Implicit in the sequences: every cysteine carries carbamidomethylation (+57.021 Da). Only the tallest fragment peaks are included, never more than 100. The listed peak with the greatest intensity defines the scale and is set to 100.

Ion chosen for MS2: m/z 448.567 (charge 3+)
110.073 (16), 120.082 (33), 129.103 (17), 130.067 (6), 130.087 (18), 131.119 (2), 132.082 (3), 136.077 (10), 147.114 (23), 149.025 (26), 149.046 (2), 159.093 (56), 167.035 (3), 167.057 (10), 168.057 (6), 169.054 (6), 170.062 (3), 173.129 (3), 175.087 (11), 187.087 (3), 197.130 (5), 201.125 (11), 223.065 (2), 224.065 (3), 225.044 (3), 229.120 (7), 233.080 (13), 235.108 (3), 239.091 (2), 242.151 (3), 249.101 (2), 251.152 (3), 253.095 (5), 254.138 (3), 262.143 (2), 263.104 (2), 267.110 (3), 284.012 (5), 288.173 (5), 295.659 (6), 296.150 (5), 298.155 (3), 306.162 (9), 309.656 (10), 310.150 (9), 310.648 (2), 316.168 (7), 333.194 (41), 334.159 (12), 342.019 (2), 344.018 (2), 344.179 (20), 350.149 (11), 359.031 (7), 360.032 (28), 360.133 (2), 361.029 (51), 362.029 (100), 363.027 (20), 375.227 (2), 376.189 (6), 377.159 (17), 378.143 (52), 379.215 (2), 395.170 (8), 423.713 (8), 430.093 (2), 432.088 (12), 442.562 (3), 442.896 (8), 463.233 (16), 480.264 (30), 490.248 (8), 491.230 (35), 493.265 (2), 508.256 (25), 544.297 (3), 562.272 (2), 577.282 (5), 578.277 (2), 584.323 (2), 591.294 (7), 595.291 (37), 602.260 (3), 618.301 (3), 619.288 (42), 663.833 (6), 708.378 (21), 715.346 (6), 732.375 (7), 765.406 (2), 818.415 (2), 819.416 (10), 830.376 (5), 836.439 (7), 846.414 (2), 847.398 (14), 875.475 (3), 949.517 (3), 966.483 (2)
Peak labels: 147.114 is y1 +K, 333.194 is y2 +W, 480.264 is y3 +F, 595.291 is y4 +D, 708.378 is y5 +L, 836.439 is y6 +Q, 949.517 is y7 +L, 395.170 is b3 +QEH, 508.256 is b4 +L, 129.103 is y1-H2O, 130.087 is y1-NH3, 316.168 is y2-NH3, 463.233 is y3-NH3, 577.282 is y4-H2O, 819.416 is y6-NH3, 377.159 is b3-H2O, 378.143 is b3-NH3, 490.248 is b4-H2O, 491.230 is b4-NH3, 618.301 is b5-H2O, 619.288 is b5-NH3, 309.656 is b5-H2O^2+, 310.150 is b5-NH3^2+, 732.375 is b6-NH3, 846.414 is b7-H2O, 847.398 is b7-NH3, 423.713 is b7-H2O^2+, 442.562 is precursor-H2O^3+, 201.125 is int LD-CO, 229.120 is int LD, 235.108 is int DF-CO, 242.151 is int LQ, 249.101 is int EH-H2O, 251.152 is int HL, 263.104 is int DF, 267.110 is int EH, 306.162 is int FW-CO, 334.159 is int FW, 376.189 is int LDF, 379.215 is int HLQ, 562.272 is int LDFW, 110.073 is H immonium, 120.082 is F immonium, 159.093 is W immonium
Match: QEHLQLDFWK 0.99
PTMs: none
Theoretical neutral mass: 1342.6670 Da
Explained intensity: 58%
Backbone bonds with an ion: 7 of 9
Organism: Homo sapiens
Measured neutral mass: 1342.679 Da

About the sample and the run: The biological material was derived from Homo sapiens. Precursor fragmentation: HCD.